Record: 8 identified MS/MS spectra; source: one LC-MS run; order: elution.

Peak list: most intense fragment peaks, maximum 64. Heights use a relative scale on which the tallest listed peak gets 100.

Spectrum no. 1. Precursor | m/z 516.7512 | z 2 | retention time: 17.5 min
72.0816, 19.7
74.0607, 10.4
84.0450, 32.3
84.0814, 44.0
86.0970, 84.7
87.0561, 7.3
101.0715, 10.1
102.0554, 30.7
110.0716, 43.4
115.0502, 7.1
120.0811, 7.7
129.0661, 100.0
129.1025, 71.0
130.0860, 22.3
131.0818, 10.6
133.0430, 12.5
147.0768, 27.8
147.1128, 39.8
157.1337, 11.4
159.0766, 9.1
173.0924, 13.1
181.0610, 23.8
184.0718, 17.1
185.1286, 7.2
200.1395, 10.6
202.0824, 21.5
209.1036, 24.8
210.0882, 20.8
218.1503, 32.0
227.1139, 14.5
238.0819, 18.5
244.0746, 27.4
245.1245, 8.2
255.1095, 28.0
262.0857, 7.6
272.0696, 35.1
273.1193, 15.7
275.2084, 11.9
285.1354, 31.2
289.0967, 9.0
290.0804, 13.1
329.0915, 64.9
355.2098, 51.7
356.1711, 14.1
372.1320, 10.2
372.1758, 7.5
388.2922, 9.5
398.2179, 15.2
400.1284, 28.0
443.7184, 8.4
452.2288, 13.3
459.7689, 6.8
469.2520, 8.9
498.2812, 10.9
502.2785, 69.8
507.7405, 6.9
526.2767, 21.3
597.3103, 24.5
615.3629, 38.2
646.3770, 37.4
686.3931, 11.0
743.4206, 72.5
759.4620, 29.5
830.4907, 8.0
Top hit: EC(+57.02)GAIFHAK, probability 99%
Explained intensity: 69% | Measured neutral mass: 1031.488 Da | Stretches of unproven order: none
Peak annotations: int(GA) (129.0661), imm(L/I) (86.0970), y7 (743.4206), y1-H2O (129.1025), y4 (502.2785), b3-H2O (329.0915), y3 (355.2098), imm(K-NH3) (84.0814), imm(H) (110.0716), y1 (147.1128), y5 (615.3629), b2-H2O (272.0696), imm(E-H2O) (84.0450), y2 (218.1503), int(FH) (285.1354), a1 (102.0554), b4-H2O (400.1284), int(HA) (209.1036), y1-NH3 (130.0860), int(IFH) (398.2179), int(FHA) (356.1711), y8++ (452.2288), b2 (290.0804), imm(C(cam)) (133.0430), int(AI-CO) (157.1337), y6 (686.3931), y2-H2O (200.1395), int(GA-CO) (101.0715), int(C(+57.02)GA) (289.0967), y8-NH3++ (443.7184), imm(F) (120.0811), a2 (262.0857), int(AI) (185.1286), precursor-H2O++ (507.7405)
Probable second peptide in the scan: GGSAIEELKK/2 at m/z 516.29, with b2 (115.0502), b3 (202.0824), b4 (273.1193), y2 (275.2084), y3 (388.2922), y5 (646.3770), y6 (759.4620)

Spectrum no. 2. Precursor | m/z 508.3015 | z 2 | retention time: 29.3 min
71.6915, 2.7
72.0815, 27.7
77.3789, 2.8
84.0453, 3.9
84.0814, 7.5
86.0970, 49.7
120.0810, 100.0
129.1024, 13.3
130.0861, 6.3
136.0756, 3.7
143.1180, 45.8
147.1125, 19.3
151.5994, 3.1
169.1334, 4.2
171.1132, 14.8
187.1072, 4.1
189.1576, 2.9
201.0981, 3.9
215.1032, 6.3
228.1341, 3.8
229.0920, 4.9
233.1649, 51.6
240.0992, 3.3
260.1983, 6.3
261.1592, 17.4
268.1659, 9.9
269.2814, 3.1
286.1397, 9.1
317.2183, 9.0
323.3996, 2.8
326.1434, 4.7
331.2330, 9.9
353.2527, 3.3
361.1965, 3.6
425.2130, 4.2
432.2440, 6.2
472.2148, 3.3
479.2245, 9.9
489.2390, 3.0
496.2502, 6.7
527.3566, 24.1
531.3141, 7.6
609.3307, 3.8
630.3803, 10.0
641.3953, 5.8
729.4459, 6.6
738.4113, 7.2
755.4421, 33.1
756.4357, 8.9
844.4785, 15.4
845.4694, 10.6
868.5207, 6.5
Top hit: FLNNPVAIK, probability 99%
Explained intensity: 76% | Measured neutral mass: 1014.588 Da | Stretches of unproven order: P5-V6
Peak annotations: imm(F) (120.0810), a2 (233.1649), imm(L/I) (86.0970), int(VA-CO) (143.1180), y7 (755.4421), imm(V) (72.0815), y5 (527.3566), y1 (147.1125), b2 (261.1592), int(VA) (171.1132), y1-H2O (129.1024), int(PVA) (268.1659), y3 (331.2330), imm(K-NH3) (84.0814), y7-NH3 (738.4113), y8 (868.5207), y1-NH3 (130.0861), y2 (260.1983), y6 (641.3953), int(NN) (229.0920), int(NNP) (326.1434), int(NNPV) (425.2130), int(NN-CO) (201.0981), int(LN) (228.1341), b4-NH3 (472.2148), b4 (489.2390)

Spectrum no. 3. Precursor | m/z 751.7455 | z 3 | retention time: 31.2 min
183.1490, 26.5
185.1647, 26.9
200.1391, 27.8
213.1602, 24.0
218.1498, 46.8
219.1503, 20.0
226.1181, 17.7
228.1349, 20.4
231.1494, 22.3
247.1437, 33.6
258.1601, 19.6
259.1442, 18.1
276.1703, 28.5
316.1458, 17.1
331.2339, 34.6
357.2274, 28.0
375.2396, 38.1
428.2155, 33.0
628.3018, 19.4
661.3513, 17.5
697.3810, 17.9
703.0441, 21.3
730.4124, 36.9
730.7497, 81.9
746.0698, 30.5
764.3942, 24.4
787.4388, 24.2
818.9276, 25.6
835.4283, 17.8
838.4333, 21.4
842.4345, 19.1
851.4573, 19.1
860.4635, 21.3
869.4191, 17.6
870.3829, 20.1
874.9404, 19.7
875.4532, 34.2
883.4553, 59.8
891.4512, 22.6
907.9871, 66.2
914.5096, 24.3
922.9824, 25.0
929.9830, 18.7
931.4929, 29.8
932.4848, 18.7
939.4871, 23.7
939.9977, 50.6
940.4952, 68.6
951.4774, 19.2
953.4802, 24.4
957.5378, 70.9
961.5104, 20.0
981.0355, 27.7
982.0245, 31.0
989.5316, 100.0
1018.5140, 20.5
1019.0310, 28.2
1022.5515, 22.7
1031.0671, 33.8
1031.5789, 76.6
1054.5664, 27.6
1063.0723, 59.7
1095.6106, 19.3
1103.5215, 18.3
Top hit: KFVIENEQGLHM(+15.99)RPAGVLAK, probability 90%
Explained intensity: 53% | Measured neutral mass: 2252.215 Da | Stretches of unproven order: N6-L10, H11-V17, A19-K20
Peak annotations: y18++ (989.5316), precursor-CH4SO+++ 13C (730.7497), y18-CH4SO++ (957.5378), y17++ 13C (940.4952), y16++ (883.4553), y19++ (1063.0723), y17++ (939.9977), y2 (218.1498), b3 (375.2396), precursor-CH4SO+++ (730.4124), y3 (331.2339), y19-CH4SO++ (1031.0671), int(EQGL) (428.2155), precursor-NH3+++ (746.0698), y17-NH3++ (931.4929), b2 (276.1703), b3-H2O (357.2274), y2-H2O (200.1391), y15++ (818.9276), b17-NH3++ (953.4802), int(AGV) (228.1349), b2-H2O (258.1601), y10 (1095.6106), y16-CH4SO++ (851.4573), b7-H2O (842.4345), b2-NH3 (259.1442), int(PAG) (226.1181)

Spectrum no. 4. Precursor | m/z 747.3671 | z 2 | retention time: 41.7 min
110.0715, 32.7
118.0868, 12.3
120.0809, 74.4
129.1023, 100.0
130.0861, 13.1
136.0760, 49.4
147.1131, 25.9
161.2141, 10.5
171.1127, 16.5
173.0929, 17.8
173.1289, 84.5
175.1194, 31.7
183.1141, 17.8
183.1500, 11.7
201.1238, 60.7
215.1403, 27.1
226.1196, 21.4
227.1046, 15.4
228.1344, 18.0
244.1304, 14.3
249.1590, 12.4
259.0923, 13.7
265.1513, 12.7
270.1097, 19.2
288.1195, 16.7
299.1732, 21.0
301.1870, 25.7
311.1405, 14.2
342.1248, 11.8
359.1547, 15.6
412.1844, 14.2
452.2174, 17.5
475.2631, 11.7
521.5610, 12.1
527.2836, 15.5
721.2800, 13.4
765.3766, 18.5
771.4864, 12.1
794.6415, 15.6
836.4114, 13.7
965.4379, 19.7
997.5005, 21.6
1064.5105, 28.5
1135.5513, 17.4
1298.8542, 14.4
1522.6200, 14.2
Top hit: ATDAAVEAIAEMSSK, probability 90%
Explained intensity: 30% | Measured neutral mass: 1492.720 Da | Stretches of unproven order: A1-T2, V6-E7, I9-E11, M12-S14
Peak annotations: y1-H2O (129.1023), y10 (1064.5105), y1 (147.1131), b3-H2O (270.1097), y7 (765.3766), b2 (173.0929), y4 (452.2174), y11 (1135.5513), b3 (288.1195), b4 (359.1547), b5-H2O (412.1844), y8 (836.4114), y1-NH3 (130.0861)

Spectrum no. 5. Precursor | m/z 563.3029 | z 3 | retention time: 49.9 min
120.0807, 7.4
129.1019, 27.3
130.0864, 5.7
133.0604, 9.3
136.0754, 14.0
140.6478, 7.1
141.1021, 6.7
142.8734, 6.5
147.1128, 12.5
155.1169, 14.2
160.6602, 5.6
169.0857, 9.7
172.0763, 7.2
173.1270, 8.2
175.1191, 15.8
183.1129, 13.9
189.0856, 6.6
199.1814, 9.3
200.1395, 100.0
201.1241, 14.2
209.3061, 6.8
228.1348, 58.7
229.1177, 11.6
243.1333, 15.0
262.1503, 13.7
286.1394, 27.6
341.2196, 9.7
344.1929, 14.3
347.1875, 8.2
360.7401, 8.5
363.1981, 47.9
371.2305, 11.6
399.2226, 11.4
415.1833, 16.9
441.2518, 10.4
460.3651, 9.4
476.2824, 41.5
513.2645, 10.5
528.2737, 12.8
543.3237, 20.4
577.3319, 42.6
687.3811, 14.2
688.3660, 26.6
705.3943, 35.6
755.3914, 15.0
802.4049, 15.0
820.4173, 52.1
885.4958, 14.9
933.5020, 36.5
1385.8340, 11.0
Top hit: NIIGDLELDQTLTSR, probability 99%
Explained intensity: 70% | Measured neutral mass: 1686.887 Da | Stretches of unproven order: N1-I2, G4-D5, L6-E7
Peak annotations: a2 (200.1395), b2 (228.1348), y7 (820.4173), y3 (363.1981), y5 (577.3319), y4 (476.2824), y8 (933.5020), y6 (705.3943), int(IGD) (286.1394), y6-NH3 (688.3660), int(GDLE) (415.1833), y1 (175.1191), y7-H2O (802.4049), b7 (755.3914), int(LE) (243.1333), y6-H2O++ (344.1929), int(DL-CO) (201.1241), y6-H2O (687.3811), y2 (262.1503), int(DL) (229.1177), int(IIGD) (399.2226), b5 (513.2645), b3 (341.2196), int(TS) (189.0856)

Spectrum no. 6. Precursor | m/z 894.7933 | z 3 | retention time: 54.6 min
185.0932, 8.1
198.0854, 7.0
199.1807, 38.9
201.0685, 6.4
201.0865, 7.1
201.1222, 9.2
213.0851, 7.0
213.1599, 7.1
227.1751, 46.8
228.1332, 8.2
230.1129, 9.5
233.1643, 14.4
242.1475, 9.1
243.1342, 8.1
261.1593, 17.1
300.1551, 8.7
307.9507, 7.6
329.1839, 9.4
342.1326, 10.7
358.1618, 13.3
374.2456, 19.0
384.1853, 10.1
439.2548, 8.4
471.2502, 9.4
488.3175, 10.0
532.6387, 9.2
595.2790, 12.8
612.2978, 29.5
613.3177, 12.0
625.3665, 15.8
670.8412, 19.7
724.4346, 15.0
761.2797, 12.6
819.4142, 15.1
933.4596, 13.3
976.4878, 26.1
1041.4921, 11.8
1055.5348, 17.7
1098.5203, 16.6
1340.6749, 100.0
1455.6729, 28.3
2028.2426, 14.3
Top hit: LLFLDEPTANLDPSTSEDVHDIIK, probability 90%
Explained intensity: 71% | Measured neutral mass: 2681.358 Da | Stretches of unproven order: D5-E6, P7-L11, P13-T15, S16-D18, D21-K24
Peak annotations: y12 (1340.6749), b2 (227.1751), a2 (199.1807), int(PTANLD) (612.2978), y13 (1455.6729), y18++ (976.4878), y12++ (670.8412), b3 (374.2456), y9 (1055.5348), int(LF) (261.1593), y20++ (1098.5203), y5 (625.3665), y6 (724.4346), int(LF-CO) (233.1643), int(LDE) (358.1618), y11-H2O++ (613.3177), int(DEP) (342.1326), int(PTAN) (384.1853), y4 (488.3175), int(NL) (228.1332), int(PS) (185.0932), int(DP) (213.0851)

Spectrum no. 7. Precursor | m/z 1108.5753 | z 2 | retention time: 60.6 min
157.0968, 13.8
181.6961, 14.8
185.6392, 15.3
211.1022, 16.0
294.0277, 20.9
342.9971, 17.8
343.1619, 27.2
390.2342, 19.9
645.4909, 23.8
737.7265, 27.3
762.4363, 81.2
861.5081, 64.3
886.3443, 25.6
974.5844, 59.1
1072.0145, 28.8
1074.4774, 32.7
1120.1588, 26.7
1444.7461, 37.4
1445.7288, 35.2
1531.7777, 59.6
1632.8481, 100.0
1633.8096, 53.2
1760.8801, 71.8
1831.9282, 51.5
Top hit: GVLDAGATSC(+57.02)YFIVTTLGTAAK, probability 90%
Explained intensity: 60% | Measured neutral mass: 2215.136 Da | Stretches of unproven order: G1-V2, L3-D4, G6-A7, C10-F12, T15-G18, T19-K22
Peak annotations: y15 (1632.8481), y8 (762.4363), y17 (1760.8801), y9 (861.5081), y14 (1531.7777), y10 (974.5844), y18 (1831.9282), y13 (1444.7461), y4 (390.2342), b2 (157.0968)

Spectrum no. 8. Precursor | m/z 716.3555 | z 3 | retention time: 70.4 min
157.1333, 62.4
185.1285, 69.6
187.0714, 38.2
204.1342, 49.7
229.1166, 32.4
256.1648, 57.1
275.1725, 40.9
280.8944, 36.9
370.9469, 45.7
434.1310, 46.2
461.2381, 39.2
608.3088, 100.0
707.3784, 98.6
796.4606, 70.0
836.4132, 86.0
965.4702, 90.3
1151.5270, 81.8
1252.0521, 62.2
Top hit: IAAIAENIEADAEEVFDAAGK, probability 99%
Explained intensity: 80% | Measured neutral mass: 2146.045 Da | Stretches of unproven order: I1-A2, I4-I8, E9-A10, D11-A12, D17-A18, G20-K21
Peak annotations: y6 (608.3088), y7 (707.3784), y9 (965.4702), y8 (836.4132), y11 (1151.5270), b8 (796.4606), b2 (185.1285), a2 (157.1333), b3 (256.1648), y2 (204.1342), y3 (275.1725), y5 (461.2381), int(AD) (187.0714)

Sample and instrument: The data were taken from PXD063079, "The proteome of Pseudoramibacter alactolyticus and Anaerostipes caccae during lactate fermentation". Species listed for the study: Anaerostipes caccae and Pseudoramibacter alactolyticus. Sample details: material: cells; time: mid-exponential phase. Digestion enzyme: trypsin. Peptides were fragmented with HCD and the spectra were recorded on Q Exactive.